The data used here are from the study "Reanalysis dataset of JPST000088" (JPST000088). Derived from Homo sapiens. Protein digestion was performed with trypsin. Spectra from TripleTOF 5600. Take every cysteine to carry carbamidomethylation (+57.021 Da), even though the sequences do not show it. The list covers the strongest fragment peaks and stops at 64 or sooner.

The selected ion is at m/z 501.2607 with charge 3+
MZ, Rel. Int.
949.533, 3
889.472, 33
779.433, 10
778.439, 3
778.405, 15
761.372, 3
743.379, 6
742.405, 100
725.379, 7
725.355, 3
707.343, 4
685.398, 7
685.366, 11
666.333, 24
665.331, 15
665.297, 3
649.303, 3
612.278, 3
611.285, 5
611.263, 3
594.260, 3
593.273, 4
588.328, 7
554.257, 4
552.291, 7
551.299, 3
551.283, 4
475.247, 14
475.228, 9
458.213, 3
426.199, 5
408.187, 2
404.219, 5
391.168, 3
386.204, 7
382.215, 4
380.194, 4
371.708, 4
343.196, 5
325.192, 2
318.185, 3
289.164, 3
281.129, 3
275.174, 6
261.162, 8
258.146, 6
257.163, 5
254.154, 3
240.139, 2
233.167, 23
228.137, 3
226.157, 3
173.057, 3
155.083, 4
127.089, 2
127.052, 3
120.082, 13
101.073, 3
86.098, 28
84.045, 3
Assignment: GDGPVQGIINFEQK
Conf.: 0.99
Formula: C66H104N18O22 | Calculated mass: 1500.7573 Da | Mass error: +2.0 ppm | Backbone bonds with an ion: 10 of 13 | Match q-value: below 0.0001 | From protein: Superoxide dismutase [Cu-Zn] (SOD1, P00441)
Ion assignments: [(275.174, "y2"), (404.219, "y3"), (551.283, "y4"), (665.331, "y5"), (778.405, "y6"), (588.328, "y10++"), (173.057, "b2"), (426.199, "b5"), (554.257, "b6"), (611.285, "b7"), (257.163, "y2-H2O"), (258.146, "y2-NH3"), (386.204, "y3-H2O"), (761.372, "y6-NH3"), (408.187, "b5-H2O"), (593.273, "b7-H2O"), (594.260, "b7-NH3"), (707.343, "b8-NH3"), (254.154, "GPV internal"), (325.192, "PVQ internal"), (84.045, "Imm-E-H2O"), (86.098, "Imm-L/I"), (101.073, "Imm-Q"), (120.082, "Imm-F")]